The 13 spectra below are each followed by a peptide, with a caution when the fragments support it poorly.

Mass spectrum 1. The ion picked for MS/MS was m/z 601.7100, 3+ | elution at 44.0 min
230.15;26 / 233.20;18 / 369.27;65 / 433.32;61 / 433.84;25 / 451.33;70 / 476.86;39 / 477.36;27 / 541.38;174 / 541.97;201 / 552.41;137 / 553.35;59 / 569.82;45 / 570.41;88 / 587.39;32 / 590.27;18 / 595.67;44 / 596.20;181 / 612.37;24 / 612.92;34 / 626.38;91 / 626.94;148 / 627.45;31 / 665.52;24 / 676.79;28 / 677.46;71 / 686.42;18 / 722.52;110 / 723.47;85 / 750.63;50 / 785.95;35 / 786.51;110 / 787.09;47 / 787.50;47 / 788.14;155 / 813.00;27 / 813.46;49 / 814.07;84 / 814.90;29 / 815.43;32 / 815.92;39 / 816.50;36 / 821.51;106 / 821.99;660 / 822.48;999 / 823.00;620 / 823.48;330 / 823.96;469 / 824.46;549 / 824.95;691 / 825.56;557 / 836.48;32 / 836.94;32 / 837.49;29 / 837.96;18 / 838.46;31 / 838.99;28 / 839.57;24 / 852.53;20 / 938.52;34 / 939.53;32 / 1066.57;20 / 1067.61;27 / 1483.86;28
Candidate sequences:
  (tmtpro)-K(tmtpro)QSEGLTK(tmtpro)	strong
What each peak is:
m/z 369.27: b(1)²⁺
m/z 451.33: y(1)
m/z 476.86: b(3)²⁺
m/z 541.38: b(4)²⁺
m/z 552.41: y(2)
m/z 553.35: y(2) isotope
m/z 569.82: b(5)²⁺
m/z 626.38: b(6)²⁺
m/z 665.52: y(3)
m/z 722.52: y(4)
m/z 938.52: y(6)
m/z 1066.57: y(7)

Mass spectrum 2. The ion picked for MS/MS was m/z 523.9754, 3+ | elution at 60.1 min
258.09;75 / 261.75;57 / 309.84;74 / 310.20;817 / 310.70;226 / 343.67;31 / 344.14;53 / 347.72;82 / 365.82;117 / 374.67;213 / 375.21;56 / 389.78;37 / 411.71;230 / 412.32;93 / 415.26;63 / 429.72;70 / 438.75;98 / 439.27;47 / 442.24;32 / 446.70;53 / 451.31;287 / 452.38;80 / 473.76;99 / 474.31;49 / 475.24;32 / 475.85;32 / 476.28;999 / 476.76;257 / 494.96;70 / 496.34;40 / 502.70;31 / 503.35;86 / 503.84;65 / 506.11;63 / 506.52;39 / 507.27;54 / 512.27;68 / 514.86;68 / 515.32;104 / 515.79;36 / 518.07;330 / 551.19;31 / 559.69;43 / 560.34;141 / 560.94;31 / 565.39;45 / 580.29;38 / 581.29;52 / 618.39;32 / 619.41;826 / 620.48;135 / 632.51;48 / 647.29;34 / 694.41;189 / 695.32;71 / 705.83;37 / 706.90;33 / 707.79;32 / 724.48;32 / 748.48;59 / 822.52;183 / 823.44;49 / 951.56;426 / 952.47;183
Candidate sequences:
  (tmtpro)-EFIQEPAK(tmtpro)	very strong
What each peak is:
m/z 310.20: y(3)²⁺
m/z 347.72: b(3)²⁺
m/z 365.82: y(4)-H2O²⁺
m/z 374.67: y(4)²⁺
m/z 411.71: b(4)²⁺
m/z 438.75: y(5)²⁺
m/z 451.31: y(1)
m/z 452.38: y(1) isotope
m/z 476.28: b(5)²⁺
m/z 518.07: parent-H2O³⁺
m/z 581.29: b(2)
m/z 619.41: y(3)
m/z 620.48: y(3) isotope
m/z 694.41: b(3)
m/z 695.32: b(3) isotope
m/z 748.48: y(4)
m/z 822.52: b(4)
m/z 823.44: b(4) isotope
m/z 951.56: b(5)
m/z 952.47: b(5) isotope

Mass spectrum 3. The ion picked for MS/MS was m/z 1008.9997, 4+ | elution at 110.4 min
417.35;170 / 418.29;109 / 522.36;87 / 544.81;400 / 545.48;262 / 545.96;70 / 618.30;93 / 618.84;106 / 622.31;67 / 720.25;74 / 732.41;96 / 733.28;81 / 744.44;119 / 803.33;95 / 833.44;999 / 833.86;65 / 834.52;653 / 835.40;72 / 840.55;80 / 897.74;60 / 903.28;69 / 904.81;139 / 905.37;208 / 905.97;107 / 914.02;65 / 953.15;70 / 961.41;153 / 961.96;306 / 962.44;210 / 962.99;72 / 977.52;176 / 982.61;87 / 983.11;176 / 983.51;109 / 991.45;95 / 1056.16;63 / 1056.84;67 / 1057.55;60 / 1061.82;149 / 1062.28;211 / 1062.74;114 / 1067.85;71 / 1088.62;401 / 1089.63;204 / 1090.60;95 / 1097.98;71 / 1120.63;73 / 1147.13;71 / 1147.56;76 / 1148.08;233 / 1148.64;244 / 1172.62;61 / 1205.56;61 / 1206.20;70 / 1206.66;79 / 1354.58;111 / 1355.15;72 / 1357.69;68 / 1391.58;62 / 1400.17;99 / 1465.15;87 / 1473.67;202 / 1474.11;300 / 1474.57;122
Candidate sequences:
  (tmtpro)-IGFPETTEEELEEIASENSDC(cam)IFPSAPDVK(tmtpro)A	strong
What each peak is:
m/z 417.35: y(5)²⁺
m/z 522.36: y(2)
m/z 544.81: y(8)²⁺
m/z 618.30: y(9)²⁺
m/z 622.31: b(3)
m/z 833.44: y(5)
m/z 840.55: b(12)²⁺
m/z 977.52: y(15)²⁺
m/z 991.45: y(7)
m/z 1056.84: y(17)²⁺
m/z 1088.62: y(8)
m/z 1089.63: y(8) isotope
m/z 1205.56: b(19)²⁺
m/z 1473.67: b(23)²⁺

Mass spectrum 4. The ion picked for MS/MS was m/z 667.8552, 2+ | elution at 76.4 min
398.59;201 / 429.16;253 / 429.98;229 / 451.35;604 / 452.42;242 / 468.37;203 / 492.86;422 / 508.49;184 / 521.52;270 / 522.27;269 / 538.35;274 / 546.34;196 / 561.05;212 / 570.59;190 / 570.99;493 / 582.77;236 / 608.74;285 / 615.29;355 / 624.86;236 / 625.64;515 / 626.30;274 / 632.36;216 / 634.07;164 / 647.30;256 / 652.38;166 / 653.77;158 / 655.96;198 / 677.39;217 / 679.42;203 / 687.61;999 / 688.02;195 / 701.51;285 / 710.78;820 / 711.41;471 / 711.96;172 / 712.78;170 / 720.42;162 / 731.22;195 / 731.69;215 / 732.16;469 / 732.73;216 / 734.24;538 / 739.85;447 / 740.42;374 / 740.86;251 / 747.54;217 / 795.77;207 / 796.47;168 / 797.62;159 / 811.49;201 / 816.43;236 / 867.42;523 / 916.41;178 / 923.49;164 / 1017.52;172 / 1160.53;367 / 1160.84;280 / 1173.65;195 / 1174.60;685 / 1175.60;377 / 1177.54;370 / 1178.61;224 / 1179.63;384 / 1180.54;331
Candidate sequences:
  (tmtpro)-YFPVFSDR	strong
What each peak is:
m/z 468.37: b(1)
m/z 615.29: b(2)
m/z 720.42: y(6)
m/z 811.49: b(4)
m/z 867.42: y(7)
m/z 1160.53: b(7)

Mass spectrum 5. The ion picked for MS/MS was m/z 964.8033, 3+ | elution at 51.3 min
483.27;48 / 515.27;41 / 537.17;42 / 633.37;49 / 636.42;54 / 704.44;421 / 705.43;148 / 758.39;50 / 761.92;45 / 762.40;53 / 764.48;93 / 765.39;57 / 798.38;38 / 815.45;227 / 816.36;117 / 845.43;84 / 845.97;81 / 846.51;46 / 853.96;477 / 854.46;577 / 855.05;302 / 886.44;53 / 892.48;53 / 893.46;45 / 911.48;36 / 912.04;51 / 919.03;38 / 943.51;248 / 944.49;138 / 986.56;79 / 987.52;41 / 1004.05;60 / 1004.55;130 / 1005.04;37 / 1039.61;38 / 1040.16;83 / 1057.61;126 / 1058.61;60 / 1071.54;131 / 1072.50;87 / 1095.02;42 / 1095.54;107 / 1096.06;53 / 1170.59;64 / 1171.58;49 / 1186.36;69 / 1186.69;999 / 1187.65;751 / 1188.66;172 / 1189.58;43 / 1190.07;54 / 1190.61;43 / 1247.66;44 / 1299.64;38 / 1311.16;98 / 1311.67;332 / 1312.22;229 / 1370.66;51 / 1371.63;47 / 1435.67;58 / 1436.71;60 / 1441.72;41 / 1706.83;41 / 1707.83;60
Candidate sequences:
  (tmtpro)-AQEAPGQAEPPAAAEVQGAGNENEPR	very strong
What each peak is:
m/z 515.27: y(4)
m/z 633.37: b(3)
m/z 704.44: b(4)
m/z 705.43: b(4) isotope
m/z 758.39: y(6)
m/z 761.92: b(13)²⁺
m/z 798.38: y(7)-NH3
m/z 815.45: y(7)
m/z 816.36: y(7) isotope
m/z 853.96: y(17)²⁺
m/z 886.44: y(8)
m/z 911.48: b(16)²⁺
m/z 943.51: y(9)
m/z 944.49: y(9) isotope
m/z 986.56: b(7)
m/z 987.52: b(7) isotope
m/z 1004.05: b(18)²⁺
m/z 1057.61: b(8)
m/z 1058.61: b(8) isotope
m/z 1071.54: y(10)
m/z 1072.50: y(10) isotope
m/z 1095.02: y(22)²⁺
m/z 1170.59: y(11)
m/z 1171.58: y(11) isotope
m/z 1186.69: b(9)
m/z 1187.65: b(9) isotope
m/z 1299.64: y(12)
m/z 1311.16: b(24)²⁺
m/z 1370.66: y(13)
m/z 1371.63: y(13) isotope
m/z 1441.72: y(14)
m/z 1706.83: y(17)

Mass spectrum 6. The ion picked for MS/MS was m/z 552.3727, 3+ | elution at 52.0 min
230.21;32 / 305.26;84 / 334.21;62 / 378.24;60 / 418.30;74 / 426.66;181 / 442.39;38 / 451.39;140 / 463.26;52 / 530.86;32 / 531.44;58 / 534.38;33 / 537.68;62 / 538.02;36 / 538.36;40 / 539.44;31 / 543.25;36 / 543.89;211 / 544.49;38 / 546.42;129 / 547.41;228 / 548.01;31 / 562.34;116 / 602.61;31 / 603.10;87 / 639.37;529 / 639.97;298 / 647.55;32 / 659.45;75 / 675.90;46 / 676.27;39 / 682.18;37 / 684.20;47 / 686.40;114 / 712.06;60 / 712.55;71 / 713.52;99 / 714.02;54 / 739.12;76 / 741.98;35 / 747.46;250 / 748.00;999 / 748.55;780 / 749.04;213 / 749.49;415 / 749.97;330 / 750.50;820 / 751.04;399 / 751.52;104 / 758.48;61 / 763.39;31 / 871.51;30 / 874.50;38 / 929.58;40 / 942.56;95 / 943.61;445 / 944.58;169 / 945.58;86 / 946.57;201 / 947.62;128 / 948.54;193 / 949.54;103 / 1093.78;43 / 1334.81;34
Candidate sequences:
  (tmtpro)-GTVPLK(tmtpro)K(tmtpro)	strong
What each peak is:
m/z 334.21: a(1)
m/z 442.39: y(2)²⁺
m/z 451.39: y(1)
m/z 463.26: b(2)
m/z 534.38: a(3)
m/z 546.42: parent-H2O³⁺
m/z 547.41: y(4)²⁺
m/z 562.34: b(3)
m/z 603.10: b(6)²⁺
m/z 647.55: y(6)²⁺
m/z 659.45: b(4)
m/z 1093.78: y(4)

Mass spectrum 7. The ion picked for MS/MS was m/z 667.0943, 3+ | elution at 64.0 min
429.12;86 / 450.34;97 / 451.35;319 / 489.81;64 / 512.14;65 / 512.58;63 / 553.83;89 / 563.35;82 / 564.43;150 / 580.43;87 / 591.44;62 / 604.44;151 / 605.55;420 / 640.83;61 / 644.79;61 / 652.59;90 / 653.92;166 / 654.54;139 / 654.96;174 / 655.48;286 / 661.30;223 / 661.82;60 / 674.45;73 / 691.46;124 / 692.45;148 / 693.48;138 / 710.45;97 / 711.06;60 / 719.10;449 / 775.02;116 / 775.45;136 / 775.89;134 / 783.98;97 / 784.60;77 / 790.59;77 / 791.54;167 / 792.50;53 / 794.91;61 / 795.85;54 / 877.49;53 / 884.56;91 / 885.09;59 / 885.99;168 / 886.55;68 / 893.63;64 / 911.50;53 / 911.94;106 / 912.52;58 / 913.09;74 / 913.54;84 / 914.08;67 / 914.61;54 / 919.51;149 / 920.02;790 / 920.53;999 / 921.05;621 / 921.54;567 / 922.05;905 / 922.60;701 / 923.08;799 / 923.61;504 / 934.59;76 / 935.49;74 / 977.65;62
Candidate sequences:
  (tmtpro)-QK(tmtpro)LQTVLEK(tmtpro)	strong
What each peak is:
m/z 451.35: y(1)
m/z 553.83: b(4)²⁺
m/z 563.35: y(2)-NH3
m/z 580.43: y(2)
m/z 604.44: b(5)²⁺
m/z 653.92: b(6)²⁺
m/z 661.30: parent-H2O³⁺
m/z 710.45: b(7)²⁺
m/z 775.02: b(8)²⁺ or y(8)-H2O²⁺
m/z 783.98: y(8)²⁺
m/z 893.63: y(5)

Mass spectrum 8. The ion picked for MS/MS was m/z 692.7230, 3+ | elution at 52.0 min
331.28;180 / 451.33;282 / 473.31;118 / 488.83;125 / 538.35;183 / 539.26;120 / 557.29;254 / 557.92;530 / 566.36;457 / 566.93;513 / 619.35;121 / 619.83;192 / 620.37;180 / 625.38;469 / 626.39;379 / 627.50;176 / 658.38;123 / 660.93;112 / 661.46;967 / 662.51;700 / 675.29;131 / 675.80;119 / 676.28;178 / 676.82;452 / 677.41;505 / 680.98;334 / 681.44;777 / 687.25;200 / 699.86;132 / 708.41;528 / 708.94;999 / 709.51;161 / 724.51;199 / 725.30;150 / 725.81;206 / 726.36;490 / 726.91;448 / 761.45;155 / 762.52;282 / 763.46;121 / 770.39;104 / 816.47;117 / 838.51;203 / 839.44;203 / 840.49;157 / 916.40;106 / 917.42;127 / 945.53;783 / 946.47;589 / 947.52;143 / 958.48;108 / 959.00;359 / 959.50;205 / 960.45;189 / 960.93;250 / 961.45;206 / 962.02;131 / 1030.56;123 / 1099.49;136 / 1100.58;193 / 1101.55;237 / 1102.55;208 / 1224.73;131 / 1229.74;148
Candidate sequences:
  (tmtpro)-AGPSAQEPGSQTPLK(tmtpro)	strong
What each peak is:
m/z 331.28: y(3)²⁺
m/z 451.33: y(1)
m/z 473.31: b(7)²⁺
m/z 566.36: y(8)²⁺
m/z 661.46: y(3)
m/z 708.41: b(12)²⁺
m/z 762.52: y(4)
m/z 763.46: y(4) isotope
m/z 816.47: b(6)
m/z 945.53: b(7)
m/z 946.47: b(7) isotope
m/z 959.50: y(6)-H2O
m/z 1099.49: b(9)

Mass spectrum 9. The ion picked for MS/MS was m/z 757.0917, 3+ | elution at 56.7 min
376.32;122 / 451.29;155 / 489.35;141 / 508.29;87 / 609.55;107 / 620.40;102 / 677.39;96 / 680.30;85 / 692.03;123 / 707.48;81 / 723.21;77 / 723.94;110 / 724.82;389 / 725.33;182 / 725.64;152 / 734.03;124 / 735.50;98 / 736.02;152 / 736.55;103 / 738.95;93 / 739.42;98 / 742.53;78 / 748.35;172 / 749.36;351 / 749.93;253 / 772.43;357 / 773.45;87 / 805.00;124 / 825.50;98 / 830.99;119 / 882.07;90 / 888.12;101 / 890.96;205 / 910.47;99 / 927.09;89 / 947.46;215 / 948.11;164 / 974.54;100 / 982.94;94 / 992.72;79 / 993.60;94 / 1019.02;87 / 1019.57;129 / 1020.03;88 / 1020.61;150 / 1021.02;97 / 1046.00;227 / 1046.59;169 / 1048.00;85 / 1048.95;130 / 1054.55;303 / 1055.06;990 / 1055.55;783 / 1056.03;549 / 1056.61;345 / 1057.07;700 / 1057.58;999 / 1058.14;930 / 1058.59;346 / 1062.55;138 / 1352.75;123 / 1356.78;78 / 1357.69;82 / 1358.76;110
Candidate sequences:
  (tmtpro)-AIMGSGK(tmtpro)EDYTGK(tmtpro)	very strong
What each peak is:
m/z 376.32: b(1)
m/z 451.29: y(1)
m/z 489.35: b(2)
m/z 508.29: y(2)
m/z 609.55: y(3)
m/z 620.40: b(3)
m/z 677.39: b(4)
m/z 692.03: b(8)²⁺
m/z 724.82: y(7)²⁺
m/z 749.36: b(9)²⁺
m/z 772.43: y(4)
m/z 773.45: y(4) isotope
m/z 825.50: y(10)²⁺
m/z 830.99: b(10)²⁺
m/z 890.96: y(11)²⁺
m/z 910.47: b(12)²⁺
m/z 947.46: y(12)²⁺

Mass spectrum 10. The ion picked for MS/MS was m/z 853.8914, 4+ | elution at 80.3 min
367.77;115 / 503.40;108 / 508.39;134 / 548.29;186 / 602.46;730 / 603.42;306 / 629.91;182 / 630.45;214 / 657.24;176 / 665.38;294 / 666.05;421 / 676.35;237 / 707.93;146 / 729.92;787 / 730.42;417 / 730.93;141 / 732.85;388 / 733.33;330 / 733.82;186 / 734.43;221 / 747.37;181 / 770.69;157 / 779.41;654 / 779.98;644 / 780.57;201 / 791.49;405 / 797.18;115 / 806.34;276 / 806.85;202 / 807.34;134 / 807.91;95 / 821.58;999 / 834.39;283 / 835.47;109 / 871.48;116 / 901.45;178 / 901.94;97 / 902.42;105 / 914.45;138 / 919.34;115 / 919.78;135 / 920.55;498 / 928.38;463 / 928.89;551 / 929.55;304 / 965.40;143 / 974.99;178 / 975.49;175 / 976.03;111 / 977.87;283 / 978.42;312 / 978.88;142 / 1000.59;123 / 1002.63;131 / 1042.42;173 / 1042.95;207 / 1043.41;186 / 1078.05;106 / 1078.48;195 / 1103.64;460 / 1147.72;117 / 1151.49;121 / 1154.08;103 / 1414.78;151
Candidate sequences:
  (tmtpro)-VVVPATEEEAEVDEFPTDGEMSAQEEDR	very strong
What each peak is:
m/z 503.40: b(2)
m/z 548.29: y(4)
m/z 602.46: b(3)
m/z 603.42: b(3) isotope
m/z 676.35: y(5)
m/z 732.85: y(13)²⁺
m/z 747.37: y(6)
m/z 806.34: y(14)²⁺
m/z 834.39: y(7)
m/z 835.47: y(7) isotope
m/z 901.45: b(14)²⁺
m/z 928.38: y(16)²⁺
m/z 965.40: y(8)
m/z 974.99: b(15)²⁺
m/z 977.87: y(17)²⁺
m/z 1000.59: b(7)
m/z 1042.42: y(18)²⁺
m/z 1078.05: y(19)²⁺
m/z 1151.49: y(10)

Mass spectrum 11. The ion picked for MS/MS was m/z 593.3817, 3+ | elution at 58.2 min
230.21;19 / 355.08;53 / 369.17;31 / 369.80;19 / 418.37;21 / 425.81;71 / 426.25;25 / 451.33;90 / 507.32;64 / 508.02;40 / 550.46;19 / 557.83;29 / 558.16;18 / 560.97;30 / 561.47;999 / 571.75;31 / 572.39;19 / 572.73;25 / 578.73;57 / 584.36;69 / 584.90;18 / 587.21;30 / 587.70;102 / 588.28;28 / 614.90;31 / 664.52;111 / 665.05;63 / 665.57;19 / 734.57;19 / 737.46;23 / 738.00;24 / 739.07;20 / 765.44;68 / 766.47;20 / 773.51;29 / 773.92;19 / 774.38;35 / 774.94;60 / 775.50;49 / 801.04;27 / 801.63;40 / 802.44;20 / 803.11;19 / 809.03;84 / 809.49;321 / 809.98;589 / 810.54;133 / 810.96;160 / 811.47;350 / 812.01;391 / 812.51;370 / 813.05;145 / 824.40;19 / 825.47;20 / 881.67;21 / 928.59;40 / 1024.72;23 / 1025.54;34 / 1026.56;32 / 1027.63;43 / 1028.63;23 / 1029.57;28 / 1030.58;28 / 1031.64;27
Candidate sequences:
  (tmtpro)-K(tmtpro)IYTNVK(tmtpro)	strong
What each peak is:
m/z 451.33: y(1)
m/z 557.83: b(4)²⁺
m/z 587.70: parent-H2O³⁺
m/z 614.90: b(5)²⁺
m/z 664.52: y(3) or b(6)²⁺
m/z 737.46: b(1)
m/z 765.44: y(4)
m/z 766.47: y(4) isotope
m/z 928.59: y(5)

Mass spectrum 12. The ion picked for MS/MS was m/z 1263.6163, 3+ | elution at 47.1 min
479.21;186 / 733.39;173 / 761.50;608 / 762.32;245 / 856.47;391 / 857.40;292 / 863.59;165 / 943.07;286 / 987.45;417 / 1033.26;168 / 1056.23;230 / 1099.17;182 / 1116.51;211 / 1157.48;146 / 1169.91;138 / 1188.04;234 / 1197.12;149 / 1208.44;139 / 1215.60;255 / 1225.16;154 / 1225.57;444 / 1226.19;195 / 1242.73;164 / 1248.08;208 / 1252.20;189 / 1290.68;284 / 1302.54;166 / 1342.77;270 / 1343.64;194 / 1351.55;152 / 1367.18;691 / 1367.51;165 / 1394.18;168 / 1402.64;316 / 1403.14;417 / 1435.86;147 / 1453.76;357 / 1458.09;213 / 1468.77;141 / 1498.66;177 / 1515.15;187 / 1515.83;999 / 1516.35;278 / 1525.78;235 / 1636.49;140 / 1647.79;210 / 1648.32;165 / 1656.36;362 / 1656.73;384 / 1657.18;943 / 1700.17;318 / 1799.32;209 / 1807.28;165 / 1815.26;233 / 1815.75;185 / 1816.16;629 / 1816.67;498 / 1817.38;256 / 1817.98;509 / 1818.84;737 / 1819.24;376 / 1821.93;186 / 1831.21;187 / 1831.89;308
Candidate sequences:
  (tmtpro)-SSPGQPEAGPEGAQERPSQAAPAVEAEGPGSSQAPR	weak
What each peak is:
m/z 479.21: b(2)
m/z 733.39: a(5)
m/z 761.50: b(5)
m/z 762.32: b(5) isotope
m/z 856.47: y(9)
m/z 987.45: b(7)
m/z 1215.60: y(25)-H2O²⁺
m/z 1302.54: b(24)²⁺
m/z 1367.18: b(25)²⁺
m/z 1403.14: b(26)²⁺
m/z 1515.15: y(31)²⁺

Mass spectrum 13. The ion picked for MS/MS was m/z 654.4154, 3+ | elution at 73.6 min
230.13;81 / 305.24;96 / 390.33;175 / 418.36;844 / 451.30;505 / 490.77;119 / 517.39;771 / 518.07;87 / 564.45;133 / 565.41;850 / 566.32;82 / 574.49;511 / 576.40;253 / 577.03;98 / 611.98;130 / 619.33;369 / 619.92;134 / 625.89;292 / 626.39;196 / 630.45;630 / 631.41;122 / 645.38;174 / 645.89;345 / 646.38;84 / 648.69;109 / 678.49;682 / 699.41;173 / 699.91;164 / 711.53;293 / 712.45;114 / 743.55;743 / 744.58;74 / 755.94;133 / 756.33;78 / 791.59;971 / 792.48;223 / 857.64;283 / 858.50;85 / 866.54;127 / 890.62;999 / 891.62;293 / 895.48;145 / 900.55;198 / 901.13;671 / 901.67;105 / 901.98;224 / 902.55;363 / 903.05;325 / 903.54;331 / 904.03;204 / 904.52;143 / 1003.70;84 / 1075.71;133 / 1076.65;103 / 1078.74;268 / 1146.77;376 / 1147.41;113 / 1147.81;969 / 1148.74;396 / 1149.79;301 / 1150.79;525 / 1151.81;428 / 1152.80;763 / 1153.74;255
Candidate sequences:
  (tmtpro)-K(tmtpro)SGVGNVFIK(tmtpro)	strong
What each peak is:
m/z 451.30: y(1)
m/z 564.45: y(2)
m/z 576.40: b(6)²⁺
m/z 625.89: b(7)²⁺
m/z 648.69: parent-H2O³⁺
m/z 699.41: b(8)²⁺
m/z 711.53: y(3)
m/z 712.45: y(3) isotope
m/z 755.94: b(9)²⁺

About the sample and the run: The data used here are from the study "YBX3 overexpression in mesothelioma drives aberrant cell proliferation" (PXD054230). The sample derives from Homo sapiens. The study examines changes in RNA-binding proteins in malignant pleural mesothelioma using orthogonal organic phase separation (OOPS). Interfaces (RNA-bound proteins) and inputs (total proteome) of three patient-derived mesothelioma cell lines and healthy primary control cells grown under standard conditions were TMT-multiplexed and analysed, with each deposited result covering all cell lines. The sample: material: cultured cells; mixed conditions: mesothelioma patient-derived cell lines 7T, 8T, 13T and healthy primary control cells. The proteins had been digested by trypsin. Which instrument and fragmentation? Orbitrap Fusion Lumos and CID. Fragment masses are of low resolution, good to about 0.5 m/z.